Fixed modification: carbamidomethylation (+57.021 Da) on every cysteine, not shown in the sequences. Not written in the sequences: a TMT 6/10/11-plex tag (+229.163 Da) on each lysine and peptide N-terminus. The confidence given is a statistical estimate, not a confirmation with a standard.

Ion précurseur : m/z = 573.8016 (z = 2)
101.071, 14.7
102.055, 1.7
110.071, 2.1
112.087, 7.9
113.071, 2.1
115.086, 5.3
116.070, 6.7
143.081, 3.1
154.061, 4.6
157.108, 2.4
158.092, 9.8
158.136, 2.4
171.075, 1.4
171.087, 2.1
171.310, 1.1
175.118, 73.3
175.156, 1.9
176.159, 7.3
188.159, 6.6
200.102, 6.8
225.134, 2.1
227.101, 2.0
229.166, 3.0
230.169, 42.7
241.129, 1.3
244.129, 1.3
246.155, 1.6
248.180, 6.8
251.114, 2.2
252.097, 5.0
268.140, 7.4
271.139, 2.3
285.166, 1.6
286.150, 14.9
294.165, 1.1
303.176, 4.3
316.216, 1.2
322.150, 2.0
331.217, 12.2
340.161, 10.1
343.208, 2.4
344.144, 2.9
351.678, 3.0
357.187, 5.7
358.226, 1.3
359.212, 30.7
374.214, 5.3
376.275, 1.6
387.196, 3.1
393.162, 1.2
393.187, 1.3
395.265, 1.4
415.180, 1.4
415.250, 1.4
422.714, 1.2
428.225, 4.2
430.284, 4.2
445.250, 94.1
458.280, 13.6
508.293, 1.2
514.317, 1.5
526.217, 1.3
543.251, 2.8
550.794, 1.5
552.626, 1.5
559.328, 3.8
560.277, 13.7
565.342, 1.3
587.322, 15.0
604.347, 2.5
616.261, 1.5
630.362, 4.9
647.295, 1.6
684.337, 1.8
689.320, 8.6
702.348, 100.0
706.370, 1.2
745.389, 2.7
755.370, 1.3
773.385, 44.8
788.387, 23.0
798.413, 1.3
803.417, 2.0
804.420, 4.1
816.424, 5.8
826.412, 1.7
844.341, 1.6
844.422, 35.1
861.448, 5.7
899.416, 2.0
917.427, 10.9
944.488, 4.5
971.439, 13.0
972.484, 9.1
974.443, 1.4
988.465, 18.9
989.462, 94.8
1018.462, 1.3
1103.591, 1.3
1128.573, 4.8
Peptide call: EVEDAAQR
Est. probability: 99%
PTMs: only the fixed ones
Chemical formula: C44[13C]4H80N13[15N]O18
Share of listed intensity explained: 69%
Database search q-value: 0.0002
Precursor neutral mass: 1145.589 Da
Annotated peaks:
175.118 y1
303.176 y2
374.214 y3
445.250 y4
560.277 y5
689.320 y6
788.387 y7
359.212 b1
458.280 b2
587.322 b3
702.348 b4
773.385 b5
844.422 b6
972.484 b7
157.108 y1-H2O
158.092 y1-NH3
285.166 y2-H2O
286.150 y2-NH3
357.187 y3-NH3
428.225 y4-NH3
543.251 y5-NH3
684.337 b4-H2O
755.370 b5-H2O
826.412 b6-H2O
331.217 a1
430.284 a2
559.328 a3
745.389 a5
816.424 a6
944.488 a7
115.086 internal-AA-CO
143.081 internal-AA
200.102 internal-AQ
271.139 internal-AAQ
344.144 internal-VED
415.180 internal-VEDA
101.071 Q immonium
102.055 E immonium
112.087 R-NH3 immonium
230.169 cleaved tag

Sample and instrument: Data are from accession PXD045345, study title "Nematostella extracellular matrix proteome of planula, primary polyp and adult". The sample is from Nematostella vectensis. Experimental condition: material: decellularized mesoglea (extracellular matrix). The sample was digested using trypsin. The instrument in this experiment was Q Exactive.